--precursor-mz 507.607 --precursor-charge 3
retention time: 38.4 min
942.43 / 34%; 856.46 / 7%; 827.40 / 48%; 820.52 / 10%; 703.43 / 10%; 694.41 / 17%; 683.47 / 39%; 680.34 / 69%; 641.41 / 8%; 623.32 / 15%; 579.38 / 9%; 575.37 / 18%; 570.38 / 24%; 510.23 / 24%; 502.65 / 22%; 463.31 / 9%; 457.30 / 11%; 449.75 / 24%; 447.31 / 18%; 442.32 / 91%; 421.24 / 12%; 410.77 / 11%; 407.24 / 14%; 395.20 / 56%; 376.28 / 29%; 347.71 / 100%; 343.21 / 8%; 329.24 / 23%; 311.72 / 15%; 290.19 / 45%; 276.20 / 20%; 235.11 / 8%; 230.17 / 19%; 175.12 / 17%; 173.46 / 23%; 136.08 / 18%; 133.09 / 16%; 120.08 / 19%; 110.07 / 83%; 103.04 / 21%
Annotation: 110.07 [immonium H]; 120.08 [immonium F]; 136.08 [immonium Y]; 175.12 [y1]; 230.17 [whole tag]; 290.19 [b3++]; 329.24 [b1]; 347.71 [b4++]; 395.20 [y3]; 421.24 [b5++]; 442.32 [b2]; 449.75 [b6++]; 510.23 [y4]; 579.38 [b3]; 623.32 [y5]; 680.34 [y6]; 694.41 [b4]; 827.40 [y7]; 942.43 [y8]
ID: [+229.1629]-VLHDFGLDGYR, probability 0.99
Monoisotopic mass: 1519.7986 Da; Share of listed intensity explained: 68%; Measured neutral mass: 1519.799 Da
Looks chimeric with: [+229.1629]-QVLLHQQAK[+229.1629], charge 3, m/z 508.32; its peaks: 376.28 [y1]; 447.31 [y2]; 457.30 [b2]; 570.38 [b3]; 575.37 [y3]; 683.47 [b4]; 703.43 [y4]; 820.52 [b5]

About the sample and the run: This sample is of Homo sapiens origin. Sample details: material: sperm from semen; clinical group: normal. Cleavage enzyme: trypsin. Mass spectrometer Orbitrap Fusion, fragmentation HCD.